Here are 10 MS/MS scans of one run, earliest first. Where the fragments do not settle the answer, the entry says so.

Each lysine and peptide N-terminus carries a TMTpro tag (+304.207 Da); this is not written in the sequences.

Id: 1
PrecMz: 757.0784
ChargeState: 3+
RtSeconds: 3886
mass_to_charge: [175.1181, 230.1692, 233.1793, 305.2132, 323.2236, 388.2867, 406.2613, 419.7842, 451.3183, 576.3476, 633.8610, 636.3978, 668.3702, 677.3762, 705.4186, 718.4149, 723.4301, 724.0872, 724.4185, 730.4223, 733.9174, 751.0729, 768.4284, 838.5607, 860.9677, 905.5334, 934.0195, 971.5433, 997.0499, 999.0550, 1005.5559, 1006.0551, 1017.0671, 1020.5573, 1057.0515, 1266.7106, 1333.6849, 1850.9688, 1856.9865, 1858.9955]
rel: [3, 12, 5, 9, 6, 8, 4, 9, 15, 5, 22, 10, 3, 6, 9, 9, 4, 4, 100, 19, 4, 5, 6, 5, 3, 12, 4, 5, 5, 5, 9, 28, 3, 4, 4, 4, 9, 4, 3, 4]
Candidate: TKPSEDSLS[Phospho]GQK [moderate, 65%]; or TKPSEDS[Phospho]LSGQK [very weak, 35%]
These differ only in where the modification sits.
Measured neutral mass: 2268.213 Da
Ions assigned under the best match: 451.32 -> y1 | 636.40 -> y3 | 406.26 -> b1 | 838.56 -> b2 | 419.78 -> b2²⁺ | 576.35 -> b5²⁺ | 1266.71 -> b6 | 633.86 -> b6²⁺ | 677.38 -> b7²⁺ | 733.92 -> b8²⁺ | 705.42 -> y4-H3PO4 | 905.53 -> y6-H3PO4 | 1020.56 -> y7-H3PO4 | 1333.68 -> y10-H3PO4 | 668.37 -> b7-H2O²⁺ | 768.43 -> b9-H3PO4²⁺ | 860.97 -> b11-H3PO4²⁺ | 724.42 -> precursor-H3PO4³⁺ | 751.07 -> precursor-H2O³⁺ | 305.21 -> cleaved tag

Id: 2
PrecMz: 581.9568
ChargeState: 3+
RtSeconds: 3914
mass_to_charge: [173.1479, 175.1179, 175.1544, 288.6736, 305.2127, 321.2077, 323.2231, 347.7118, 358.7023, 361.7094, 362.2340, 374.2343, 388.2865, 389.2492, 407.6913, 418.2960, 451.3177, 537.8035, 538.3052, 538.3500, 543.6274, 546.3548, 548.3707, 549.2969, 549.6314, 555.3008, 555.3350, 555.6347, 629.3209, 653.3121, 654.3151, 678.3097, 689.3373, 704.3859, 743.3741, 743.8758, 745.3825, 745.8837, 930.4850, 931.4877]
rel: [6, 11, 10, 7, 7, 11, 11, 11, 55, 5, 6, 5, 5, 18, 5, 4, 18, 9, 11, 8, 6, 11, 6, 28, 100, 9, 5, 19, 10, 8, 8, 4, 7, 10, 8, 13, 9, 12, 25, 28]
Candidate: DRAS[Phospho]PESLDLTR [weak, 60%]
Measured neutral mass: 1742.849 Da
Ions assigned: 175.12 -> y1 | 389.25 -> y3 | 704.39 -> y6 | 930.49 -> y8 | 288.67 -> b2²⁺ | 407.69 -> b4²⁺ | 678.31 -> b9²⁺ | 358.70 -> b4-H3PO4²⁺ | 629.32 -> b9-H3PO4²⁺ | 549.30 -> precursor-H3PO4³⁺ | 305.21 -> cleaved tag | 931.49 -> y8 M+1

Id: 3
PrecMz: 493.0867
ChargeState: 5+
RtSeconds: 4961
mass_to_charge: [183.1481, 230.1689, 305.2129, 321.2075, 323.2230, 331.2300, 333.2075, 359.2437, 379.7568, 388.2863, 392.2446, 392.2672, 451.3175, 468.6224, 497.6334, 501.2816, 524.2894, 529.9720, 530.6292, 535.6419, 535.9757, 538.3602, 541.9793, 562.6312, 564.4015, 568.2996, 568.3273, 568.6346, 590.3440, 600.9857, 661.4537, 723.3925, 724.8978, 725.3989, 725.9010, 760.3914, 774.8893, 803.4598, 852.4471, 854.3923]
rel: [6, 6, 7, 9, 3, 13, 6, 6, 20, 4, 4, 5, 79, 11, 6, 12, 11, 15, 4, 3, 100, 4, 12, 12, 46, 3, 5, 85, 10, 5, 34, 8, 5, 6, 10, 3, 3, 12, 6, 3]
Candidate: RKLS[Phospho]VGGDSDPPLK [weak, 55%]; or RKLSVGGDS[Phospho]DPPLK [very weak, 15%]
These differ only in where the modification sits.
Measured neutral mass: 2460.397 Da
Ions assigned under the best match: 451.32 -> y1 | 564.40 -> y2 | 661.45 -> y3 | 331.23 -> y3²⁺ | 379.76 -> y4²⁺ | 501.28 -> b8³⁺ | 852.45 -> b10²⁺ | 568.63 -> b10³⁺ | 600.99 -> b11³⁺ | 538.36 -> b4-H3PO4²⁺ | 803.46 -> b10-H3PO4²⁺ | 305.21 -> cleaved tag

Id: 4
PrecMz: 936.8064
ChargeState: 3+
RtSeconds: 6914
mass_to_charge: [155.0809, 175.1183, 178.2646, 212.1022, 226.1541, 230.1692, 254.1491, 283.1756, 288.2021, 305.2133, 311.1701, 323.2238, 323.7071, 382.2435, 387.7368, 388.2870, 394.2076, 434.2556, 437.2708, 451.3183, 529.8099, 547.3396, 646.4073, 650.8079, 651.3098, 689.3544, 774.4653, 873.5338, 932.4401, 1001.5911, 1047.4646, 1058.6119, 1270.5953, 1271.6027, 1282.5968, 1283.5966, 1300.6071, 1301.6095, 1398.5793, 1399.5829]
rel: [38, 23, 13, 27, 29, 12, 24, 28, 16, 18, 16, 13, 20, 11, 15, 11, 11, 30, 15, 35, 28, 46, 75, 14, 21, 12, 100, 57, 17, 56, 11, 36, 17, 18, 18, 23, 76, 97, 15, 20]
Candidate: ELVQVQGPGVVPGVDNES[Phospho]ASSSIR [very weak, 35%]; or ELVQVQGPGVVPGVDNESASSS[Phospho]IR [very weak, 25%]; or ELVQVQGPGVVPGVDNESAS[Phospho]SSIR [very weak, 20%]; or ELVQVQGPGVVPGVDNESASS[Phospho]SIR [very weak, 15%]
These differ only in where the modification sits.
Measured neutral mass: 2807.397 Da
Ions assigned under the best match: 175.12 -> y1 | 288.20 -> y2 | 1398.58 -> y13 | 434.26 -> b1 | 547.34 -> b2 | 646.41 -> b3 | 774.47 -> b4 | 873.53 -> b5 | 1001.59 -> b6 | 1058.61 -> b7 | 689.35 -> y7-H3PO4 | 932.44 -> y9-H3PO4 | 1047.46 -> y10-H3PO4 | 1300.61 -> y13-H3PO4 | 650.81 -> y13-H3PO4²⁺ | 155.08 -> internal GP | 212.10 -> internal GPG | 254.15 -> internal PGV | 311.17 -> internal GPGV | 305.21 -> cleaved tag | 651.31 -> y13-H3PO4²⁺ M+1 | 1301.61 -> y13-H3PO4 M+1 | 1399.58 -> y13 M+1

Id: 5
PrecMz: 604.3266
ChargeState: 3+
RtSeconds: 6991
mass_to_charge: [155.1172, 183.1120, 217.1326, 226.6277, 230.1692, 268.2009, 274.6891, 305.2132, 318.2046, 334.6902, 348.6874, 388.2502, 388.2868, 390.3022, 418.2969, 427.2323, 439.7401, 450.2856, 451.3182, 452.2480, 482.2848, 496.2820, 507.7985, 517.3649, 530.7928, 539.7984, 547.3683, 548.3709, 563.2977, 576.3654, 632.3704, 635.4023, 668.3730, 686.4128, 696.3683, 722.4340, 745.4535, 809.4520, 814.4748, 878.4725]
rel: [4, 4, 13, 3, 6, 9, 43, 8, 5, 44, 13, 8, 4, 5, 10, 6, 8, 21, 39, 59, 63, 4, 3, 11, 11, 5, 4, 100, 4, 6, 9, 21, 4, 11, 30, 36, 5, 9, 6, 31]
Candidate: M[Oxidation]PFLS[Phospho]ISSPK [very strong, 99%]
Molecular formula: C67[13C]14H134N13[15N]4O24PS; Intensity explained: 58%; Bond coverage: 7 of 9; Measured neutral mass: 1809.958 Da
Ions assigned: 451.32 -> y1 | 548.37 -> y2 | 274.69 -> y2²⁺ | 635.40 -> y3 | 318.20 -> y3²⁺ | 722.43 -> y4 | 452.25 -> b1 | 696.37 -> b3 | 809.45 -> b4 | 632.37 -> b3-CH4SO | 745.45 -> b4-CH4SO | 878.47 -> b5-H3PO4 | 668.37 -> a3 | 305.21 -> cleaved tag

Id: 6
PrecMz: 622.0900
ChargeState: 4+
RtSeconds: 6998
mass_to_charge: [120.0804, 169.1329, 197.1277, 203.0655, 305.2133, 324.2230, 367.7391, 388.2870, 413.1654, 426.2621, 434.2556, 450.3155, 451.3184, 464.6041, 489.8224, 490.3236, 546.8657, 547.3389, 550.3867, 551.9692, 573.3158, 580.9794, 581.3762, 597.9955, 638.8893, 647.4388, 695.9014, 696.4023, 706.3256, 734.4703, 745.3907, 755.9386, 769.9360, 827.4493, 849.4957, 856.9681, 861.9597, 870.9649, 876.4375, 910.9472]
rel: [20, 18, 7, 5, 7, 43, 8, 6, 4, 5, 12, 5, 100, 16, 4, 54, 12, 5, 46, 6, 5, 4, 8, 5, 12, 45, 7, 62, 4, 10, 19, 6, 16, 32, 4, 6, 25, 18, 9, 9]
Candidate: EIKLS[Phospho]DDFDSPVK [very strong, 99%]
Molecular formula: C90[13C]21H181N18[15N]6O36P; Intensity explained: 84%; Bond coverage: 10 of 12; Measured neutral mass: 2484.331 Da
Ions assigned: 451.32 -> y1 | 550.39 -> y2 | 647.44 -> y3 | 324.22 -> y3²⁺ | 734.47 -> y4 | 367.74 -> y4²⁺ | 849.50 -> y5 | 434.26 -> b1 | 547.34 -> b2 | 490.32 -> b3²⁺ | 546.87 -> b4²⁺ | 745.39 -> b7²⁺ | 876.44 -> b9²⁺ | 581.38 -> b5-H3PO4²⁺ | 638.89 -> b6-H3PO4²⁺ | 696.40 -> b7-H3PO4²⁺ | 769.94 -> b8-H3PO4²⁺ | 827.45 -> b9-H3PO4²⁺ | 870.96 -> b10-H3PO4²⁺ | 910.95 -> b10-H2O²⁺ | 169.13 -> internal PV-CO | 197.13 -> internal PV | 203.07 -> internal DS | 120.08 -> Imm-F | 305.21 -> cleaved tag

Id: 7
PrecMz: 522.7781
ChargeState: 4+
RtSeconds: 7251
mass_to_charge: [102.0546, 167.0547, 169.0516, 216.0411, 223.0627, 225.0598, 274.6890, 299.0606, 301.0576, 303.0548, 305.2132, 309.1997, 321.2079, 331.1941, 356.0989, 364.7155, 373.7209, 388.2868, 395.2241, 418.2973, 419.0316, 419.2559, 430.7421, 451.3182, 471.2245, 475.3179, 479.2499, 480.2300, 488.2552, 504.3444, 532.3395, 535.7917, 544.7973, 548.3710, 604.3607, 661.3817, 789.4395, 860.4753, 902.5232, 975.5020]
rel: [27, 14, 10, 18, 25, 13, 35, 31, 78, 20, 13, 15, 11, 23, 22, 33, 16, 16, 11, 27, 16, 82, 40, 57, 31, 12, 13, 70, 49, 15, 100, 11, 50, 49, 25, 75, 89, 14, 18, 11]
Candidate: NLEQILN[Deamidated]GGES[Phospho]PK [strong, 90%]
Molecular formula: C75[13C]14H149N18[15N]4O32P; Intensity explained: 59%; Bond coverage: 7 of 12; Measured neutral mass: 2087.083 Da
Ions assigned: 451.32 -> y1 | 548.37 -> y2 | 274.69 -> y2²⁺ | 419.26 -> b1 | 532.34 -> b2 | 661.38 -> b3 | 789.44 -> b4 | 902.52 -> b5 | 309.20 -> y3-H3PO4²⁺ | 373.72 -> y4-H3PO4²⁺ | 860.48 -> y6-H3PO4 | 430.74 -> y6-H3PO4²⁺ | 975.50 -> y7-H3PO4 | 488.26 -> y7-H3PO4²⁺ | 544.80 -> y8-H3PO4²⁺ | 504.34 -> a2 | 102.05 -> Imm-E | 305.21 -> cleaved tag

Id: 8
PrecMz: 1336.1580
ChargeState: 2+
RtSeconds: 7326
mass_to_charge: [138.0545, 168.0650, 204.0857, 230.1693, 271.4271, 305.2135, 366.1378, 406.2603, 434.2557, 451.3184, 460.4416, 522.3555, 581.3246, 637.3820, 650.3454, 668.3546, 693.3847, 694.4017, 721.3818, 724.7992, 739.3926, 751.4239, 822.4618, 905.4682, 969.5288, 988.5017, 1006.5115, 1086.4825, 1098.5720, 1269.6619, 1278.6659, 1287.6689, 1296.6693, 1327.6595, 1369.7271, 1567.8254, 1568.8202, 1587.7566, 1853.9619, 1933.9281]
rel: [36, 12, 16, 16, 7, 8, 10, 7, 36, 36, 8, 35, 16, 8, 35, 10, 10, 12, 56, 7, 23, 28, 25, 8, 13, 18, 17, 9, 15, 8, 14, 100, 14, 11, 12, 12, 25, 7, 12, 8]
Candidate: EFSAPS[Phospho]TPTGTLEFAGGDAK [weak, 55%]; or EFSAPST[Phospho]PTGTLEFAGGDAK [weak, 45%]
These differ only in where the modification sits.
Measured neutral mass: 2670.301 Da
Ions assigned under the best match: 451.32 -> y1 | 522.36 -> y2 | 637.38 -> y3 | 694.40 -> y4 | 751.42 -> y5 | 822.46 -> y6 | 969.53 -> y7 | 1098.57 -> y8 | 1369.73 -> y11 | 1567.83 -> y13 | 434.26 -> b1 | 581.32 -> b2 | 668.35 -> b3 | 739.39 -> b4 | 650.35 -> b3-H2O | 721.38 -> b4-H2O | 905.47 -> b6-H3PO4 | 1006.51 -> b7-H3PO4 | 1086.48 -> b7-H2O | 406.26 -> a1 | 305.21 -> cleaved tag

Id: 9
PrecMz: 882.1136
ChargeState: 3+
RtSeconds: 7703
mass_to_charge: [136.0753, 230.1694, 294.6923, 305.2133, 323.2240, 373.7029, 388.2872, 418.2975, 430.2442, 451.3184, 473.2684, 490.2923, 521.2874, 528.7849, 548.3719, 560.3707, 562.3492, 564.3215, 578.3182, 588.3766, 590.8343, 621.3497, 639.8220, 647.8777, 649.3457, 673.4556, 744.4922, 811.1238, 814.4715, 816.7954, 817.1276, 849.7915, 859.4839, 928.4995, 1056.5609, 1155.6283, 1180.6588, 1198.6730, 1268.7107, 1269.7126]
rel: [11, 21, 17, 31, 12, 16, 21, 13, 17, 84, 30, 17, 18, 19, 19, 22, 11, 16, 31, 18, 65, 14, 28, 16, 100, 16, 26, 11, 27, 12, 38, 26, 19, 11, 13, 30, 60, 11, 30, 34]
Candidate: SEQPLS[Phospho]QVLPSLS[Phospho]PEHK [moderate, 70%]; or SEQPLS[Phospho]QVLPS[Phospho]LSPEHK [very weak, 25%]
These differ only in where the modification sits.
Measured neutral mass: 2643.319 Da
Ions assigned under the best match: 451.32 -> y1 | 588.38 -> y2 | 294.69 -> y2²⁺ | 814.47 -> y4 | 639.82 -> y8²⁺ | 521.29 -> b2 | 649.35 -> b3 | 859.48 -> b5 | 1180.66 -> y8-H3PO4 | 590.83 -> y8-H3PO4²⁺ | 928.50 -> b6-H3PO4 | 1056.56 -> b7-H3PO4 | 1155.63 -> b8-H3PO4 | 1268.71 -> b9-H3PO4 | 621.35 -> a3 | 305.21 -> cleaved tag | 1269.71 -> b9-H3PO4 M+1

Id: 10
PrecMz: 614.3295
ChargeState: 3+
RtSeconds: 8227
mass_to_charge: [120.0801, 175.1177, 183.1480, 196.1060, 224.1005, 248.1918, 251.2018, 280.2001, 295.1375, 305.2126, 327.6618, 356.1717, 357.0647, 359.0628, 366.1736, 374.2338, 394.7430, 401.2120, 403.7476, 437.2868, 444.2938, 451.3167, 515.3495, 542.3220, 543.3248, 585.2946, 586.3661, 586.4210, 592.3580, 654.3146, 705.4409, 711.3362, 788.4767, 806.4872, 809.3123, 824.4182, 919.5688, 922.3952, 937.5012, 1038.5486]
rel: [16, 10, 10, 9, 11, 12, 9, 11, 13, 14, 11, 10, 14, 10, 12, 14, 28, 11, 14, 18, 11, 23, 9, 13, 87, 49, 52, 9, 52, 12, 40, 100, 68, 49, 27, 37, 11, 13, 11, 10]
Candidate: SSLLTILGS[Phospho]PSPER [very strong, 98%]
Molecular formula: C71[13C]7H135N18[15N]2O28P; Intensity explained: 57%; Bond coverage: 8 of 13; Measured neutral mass: 1839.967 Da
Ions assigned: 175.12 -> y1 | 401.21 -> y3 | 585.29 -> y5 | 809.31 -> y7 | 922.40 -> y8 | 592.36 -> b3 | 705.44 -> b4 | 806.49 -> b5 | 919.57 -> b6 | 654.31 -> y6-H3PO4 | 327.66 -> y6-H3PO4²⁺ | 711.34 -> y7-H3PO4 | 356.17 -> y7-H3PO4²⁺ | 824.42 -> y8-H3PO4 | 937.50 -> y9-H3PO4 | 1038.55 -> y10-H3PO4 | 788.48 -> b5-H2O | 305.21 -> cleaved tag

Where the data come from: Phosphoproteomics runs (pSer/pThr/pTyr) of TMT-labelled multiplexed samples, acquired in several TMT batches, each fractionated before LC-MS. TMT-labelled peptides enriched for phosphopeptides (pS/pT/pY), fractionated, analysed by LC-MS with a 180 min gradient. Sample conditions: fraction: 1. Digestion was done with trypsin. Fragmented by HCD.